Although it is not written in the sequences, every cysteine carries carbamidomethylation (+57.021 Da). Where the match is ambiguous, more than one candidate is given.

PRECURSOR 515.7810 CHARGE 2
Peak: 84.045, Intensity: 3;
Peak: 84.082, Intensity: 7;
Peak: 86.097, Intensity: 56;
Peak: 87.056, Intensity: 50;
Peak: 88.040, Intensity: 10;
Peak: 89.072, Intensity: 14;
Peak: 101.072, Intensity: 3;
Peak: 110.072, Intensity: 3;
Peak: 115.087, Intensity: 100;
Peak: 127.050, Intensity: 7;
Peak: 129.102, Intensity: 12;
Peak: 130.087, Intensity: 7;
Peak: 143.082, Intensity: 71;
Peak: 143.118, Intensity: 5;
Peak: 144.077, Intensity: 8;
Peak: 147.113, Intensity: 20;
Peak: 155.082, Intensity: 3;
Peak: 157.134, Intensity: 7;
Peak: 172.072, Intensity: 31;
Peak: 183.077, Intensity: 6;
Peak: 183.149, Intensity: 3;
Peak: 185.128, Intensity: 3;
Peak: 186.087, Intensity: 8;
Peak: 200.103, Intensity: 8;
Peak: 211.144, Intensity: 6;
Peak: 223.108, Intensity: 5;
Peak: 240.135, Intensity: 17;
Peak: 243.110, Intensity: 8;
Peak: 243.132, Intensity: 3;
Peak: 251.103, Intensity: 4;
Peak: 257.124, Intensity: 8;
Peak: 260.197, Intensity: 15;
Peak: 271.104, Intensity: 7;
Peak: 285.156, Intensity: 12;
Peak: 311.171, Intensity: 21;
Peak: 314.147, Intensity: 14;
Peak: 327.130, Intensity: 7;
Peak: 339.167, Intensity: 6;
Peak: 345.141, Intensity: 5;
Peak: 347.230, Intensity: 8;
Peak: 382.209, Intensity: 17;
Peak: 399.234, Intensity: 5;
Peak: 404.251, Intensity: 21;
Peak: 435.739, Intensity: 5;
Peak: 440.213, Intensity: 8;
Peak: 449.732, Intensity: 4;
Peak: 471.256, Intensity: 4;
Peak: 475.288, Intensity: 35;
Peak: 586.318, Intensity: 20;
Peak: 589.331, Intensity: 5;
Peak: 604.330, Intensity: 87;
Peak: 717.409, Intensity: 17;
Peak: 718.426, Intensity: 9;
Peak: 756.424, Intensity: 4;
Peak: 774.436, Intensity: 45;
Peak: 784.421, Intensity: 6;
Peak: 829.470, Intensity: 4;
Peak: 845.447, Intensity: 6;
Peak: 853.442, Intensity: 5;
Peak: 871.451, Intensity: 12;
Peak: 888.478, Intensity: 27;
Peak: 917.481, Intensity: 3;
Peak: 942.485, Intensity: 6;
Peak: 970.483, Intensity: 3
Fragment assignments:
- y1, 147.113
- y2, 260.197
- y3, 347.230
- y4, 404.251
- y5, 475.288
- y6, 604.330
- y7, 717.409
- y8, 774.436
- y9, 888.478
- b2, 143.082
- b3, 257.124
- b4, 314.147
- y1-H2O, 129.102
- y1-NH3, 130.087
- y6-H2O, 586.318
- y8-H2O, 756.424
- y9-NH3, 871.451
- y9-H2O²⁺, 435.739
- y10-NH3, 942.485
- y10-H2O²⁺, 471.256
- a2, 115.087
- internal NG-CO, 144.077
- internal NG, 172.072
- internal AN, 186.087
- internal ANG, 243.110
- internal IE, 243.132
- internal NGI, 285.156
- internal EAGS, 345.141
- immonium E-H2O, 84.045
- immonium K-NH3, 84.082
- immonium L/I, 86.097
- immonium N, 87.056
Best match: AANGIEAGSIK (prob. 99%)
Modifications: none
Molecular formula: C43H75N13O16
Calculated monoisotopic mass: 1029.5455 Da
Precursor mass error: +1.9 ppm
Backbone bonds with an ion: 9 of 10
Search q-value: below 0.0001
Residues whose order the peaks leave open: none

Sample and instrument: Cleavage enzyme: trypsin. Fragmentation was carried out by HCD.